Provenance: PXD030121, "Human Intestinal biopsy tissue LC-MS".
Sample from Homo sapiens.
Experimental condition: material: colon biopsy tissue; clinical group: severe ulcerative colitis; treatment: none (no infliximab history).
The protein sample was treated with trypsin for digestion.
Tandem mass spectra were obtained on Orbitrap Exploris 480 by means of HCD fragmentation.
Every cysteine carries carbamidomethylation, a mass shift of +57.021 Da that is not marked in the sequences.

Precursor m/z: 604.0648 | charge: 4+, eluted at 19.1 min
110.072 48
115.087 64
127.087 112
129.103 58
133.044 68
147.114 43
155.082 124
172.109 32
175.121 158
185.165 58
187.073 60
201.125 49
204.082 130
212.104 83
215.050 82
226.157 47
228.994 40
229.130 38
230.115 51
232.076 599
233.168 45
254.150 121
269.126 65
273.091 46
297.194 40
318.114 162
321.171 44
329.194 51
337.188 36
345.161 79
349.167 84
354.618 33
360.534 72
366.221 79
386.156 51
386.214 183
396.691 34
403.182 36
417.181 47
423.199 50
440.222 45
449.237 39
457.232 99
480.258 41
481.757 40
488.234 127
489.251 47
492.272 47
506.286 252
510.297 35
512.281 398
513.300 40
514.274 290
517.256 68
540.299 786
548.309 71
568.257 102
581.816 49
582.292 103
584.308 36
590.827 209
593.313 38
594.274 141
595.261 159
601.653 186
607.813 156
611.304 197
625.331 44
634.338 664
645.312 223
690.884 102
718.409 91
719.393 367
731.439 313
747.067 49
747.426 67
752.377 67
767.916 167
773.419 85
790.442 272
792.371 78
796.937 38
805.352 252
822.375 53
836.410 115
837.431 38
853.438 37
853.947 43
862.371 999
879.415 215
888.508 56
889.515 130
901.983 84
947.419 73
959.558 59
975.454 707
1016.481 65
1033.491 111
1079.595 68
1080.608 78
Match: [Carbamyl]-MPGGPKPGGGPGLSTPGGHPKPPHR [0.55]; or MPGGPK[Carbamyl]PGGGPGLSTPGGHPKPPHR [0.30]
These differ only in where the modification sits.
Source protein: Splicing factor, proline- and glutamine-rich (SFPQ, P23246)
Species: Homo sapiens
Matched peaks (best match): 110.072 imm. H | 127.087 internal PG-CO | 155.082 internal PG | 175.121 y(1) | 201.125 internal LS | 212.104 internal PGG | 226.157 internal PK | 269.126 internal PGGG | 360.534 y(10)+++ | 366.221 y(6)++ | 386.156 b(4) | 403.182 b(9)-NH3++ | 423.199 internal PGGGPG | 489.251 y(4)-NH3 | 506.286 y(4) | 512.281 y(15)+++ | 517.256 b(12)++ | 540.299 y(10)++ | 581.816 y(11)-H2O++ | 590.827 y(11)++ | 594.274 b(6)-NH3 | 601.653 y(19)+++ | 611.304 b(6) | 625.331 y(12)-H2O++ | 634.338 y(12)++ | 690.884 y(13)++ | 719.393 y(14)++ | 731.439 y(6) | 747.067 y(24)+++ | 767.916 y(15)++ | 805.352 b(9)-NH3 | 853.438 y(18)++ | 853.947 y(18)++ M+1 | 879.415 b(10) | 901.983 y(19)++ | 1016.481 b(12)-NH3 | 1033.491 b(12) | 1079.595 y(10)